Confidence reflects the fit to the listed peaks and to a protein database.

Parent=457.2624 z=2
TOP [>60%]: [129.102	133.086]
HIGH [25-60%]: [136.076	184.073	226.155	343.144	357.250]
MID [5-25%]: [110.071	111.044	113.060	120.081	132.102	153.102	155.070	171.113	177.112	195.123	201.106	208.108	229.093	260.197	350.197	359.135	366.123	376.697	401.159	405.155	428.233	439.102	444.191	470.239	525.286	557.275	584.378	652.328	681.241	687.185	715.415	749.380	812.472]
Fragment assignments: y1 132.102 | y2 260.197 | y3 357.250 | y5 584.378 | y6 715.415 | y7 812.472 | b4 444.191 | b5 557.275 | a2 171.113 | int(PMN) 343.144
First choice: TPMNLPKL
Estimated confidence: confident
Modifications: none; Chemical formula: C41H72N10O11S; Calculated mass: 912.5103 Da; Matched intensity: 26%; Backbone bonds with an ion: 7 of 7; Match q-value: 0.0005; Protein's organism: Homo sapiens; Measured neutral mass: 912.510 Da; Residues the ladder does not order: none

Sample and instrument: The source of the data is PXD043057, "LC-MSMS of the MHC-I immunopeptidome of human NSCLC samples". This sample is of Homo sapiens origin. Sample details: material: lung tumor tissue; clinical group: non-small cell lung carcinoma; extract: MHC class I immunoprecipitation (W6/32), eluted peptides. Note that the peptides were measured with no protease digestion. Acquisition was done on orbitrap.